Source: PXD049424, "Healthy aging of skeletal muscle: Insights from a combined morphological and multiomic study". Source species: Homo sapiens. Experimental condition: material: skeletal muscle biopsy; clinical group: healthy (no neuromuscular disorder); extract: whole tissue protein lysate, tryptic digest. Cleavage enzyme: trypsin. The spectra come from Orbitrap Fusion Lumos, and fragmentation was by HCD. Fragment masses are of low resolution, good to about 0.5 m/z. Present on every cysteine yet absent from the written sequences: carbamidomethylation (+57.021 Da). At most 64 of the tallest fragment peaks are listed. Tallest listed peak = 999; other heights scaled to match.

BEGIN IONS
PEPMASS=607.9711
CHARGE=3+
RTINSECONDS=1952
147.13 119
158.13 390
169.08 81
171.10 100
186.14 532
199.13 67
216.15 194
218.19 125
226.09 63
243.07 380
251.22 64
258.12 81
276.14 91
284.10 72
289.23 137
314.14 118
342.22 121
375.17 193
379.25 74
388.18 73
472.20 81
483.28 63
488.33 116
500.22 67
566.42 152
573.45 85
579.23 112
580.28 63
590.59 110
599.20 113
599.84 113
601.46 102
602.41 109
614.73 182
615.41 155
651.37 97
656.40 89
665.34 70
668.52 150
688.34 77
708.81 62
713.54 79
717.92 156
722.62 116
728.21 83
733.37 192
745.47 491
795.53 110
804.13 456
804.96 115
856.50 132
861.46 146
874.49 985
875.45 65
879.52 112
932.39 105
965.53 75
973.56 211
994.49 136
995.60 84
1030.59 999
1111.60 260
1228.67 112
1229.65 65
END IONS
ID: SKYNTPHDMFNVVAAK - 99%
Modified residues: none
Formula: C81H124N22O24S
Calculated monoisotopic mass: 1820.8880 Da
Error: +1.9 ppm
Matched intensity: 29%
Bonds covered: 14 of 15
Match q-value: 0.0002
Protein: Nebulin (NEB, P20929)
Position in protein: 1135-1150
Organism: Homo sapiens
Neutral mass: 1820.891 Da
Order taken from the database: M9-F10
Fragment assignments:
147.13  y1
199.13  b2-NH3
216.15  b2
218.19  y2
289.23  y3
379.25  b3
388.18  y4
472.20  b8(2+)
566.42  y10(2+)
579.23  y15(3+)
601.46  y6
614.73  y11(2+)
656.40  y12-H2O(2+)
665.34  y12(2+)
668.52  b11(2+)
708.81  b12-H2O(2+)
713.54  y13-H2O(2+)
717.92  b12(2+)
722.62  y13(2+)
804.13  y14(2+)
879.52  y8
994.49  y9
995.60  y9 13C
1228.67  y11
1229.65  y11 13C